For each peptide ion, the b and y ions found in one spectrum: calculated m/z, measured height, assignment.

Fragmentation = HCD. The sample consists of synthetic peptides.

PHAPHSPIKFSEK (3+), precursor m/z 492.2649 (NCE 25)
147.113 29 y1 / 235.119 73 b2 / 270.638 27 b5 2+ / 306.156 14 b3 / 314.154 45 b6 2+ /
424.747 51 y7 2+ / 468.263 31 y8 2+ / 483.269 33 b9 2+ / 510.256 7 y4 / 536.793 17 y9 2+ /
540.268 13 b5 / 620.838 100 y11 2+ / 627.300 10 b6 / 638.351 10 y5 / 664.841 17 b12 2+ /
689.367 30 y12 2+ / 751.435 4 y6 / 848.488 35 y7 / 935.520 12 y8

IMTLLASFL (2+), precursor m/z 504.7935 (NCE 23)
132.102 100 y1 / 245.132 11 b2 / 279.170 5 y2 / 366.202 11 y3

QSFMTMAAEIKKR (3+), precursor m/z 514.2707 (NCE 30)
175.119 20 y1 / 216.098 7 b2 / 216.158 1 y3 2+ / 272.700 8 y4 2+ / 303.214 8 y2 /
337.221 4 y5 2+ / 363.166 3 b3 / 372.740 16 y6 2+ / 408.259 32 y7 2+ / 431.309 19 y3 /
473.779 43 y8 2+ / 524.303 100 y9 2+ / 544.393 19 y4 / 589.823 52 y10 2+ / 663.357 24 y11 2+ /
673.436 19 y5 / 706.873 12 y12 2+ / 744.473 25 y6 / 815.510 30 y7 / 946.550 7 y8 /
1047.598 6 y9 / 1178.638 1 y10

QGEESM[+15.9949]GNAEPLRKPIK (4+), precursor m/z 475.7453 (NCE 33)
147.113 20 y1 / 186.087 7 b2 / 260.197 2 y2 / 284.532 2 y7 3+ / 315.130 7 b3 /
351.226 2 y9 3+ / 357.250 8 y3 / 426.295 51 y7 2+ / 444.173 8 b4 / 457.259 5 y12 3+ /
485.345 2 y4 / 486.270 3 y13 3+ / 490.816 14 y8 2+ / 526.335 48 y9 2+ / 531.205 10 b5 /
572.298 3 y15 3+ / 583.356 24 y10 2+ / 585.289 4 b16 3+ / 591.305 3 y16 3+ / 611.867 100 y11 2+ /
685.385 8 y12 2+ / 851.583 16 y7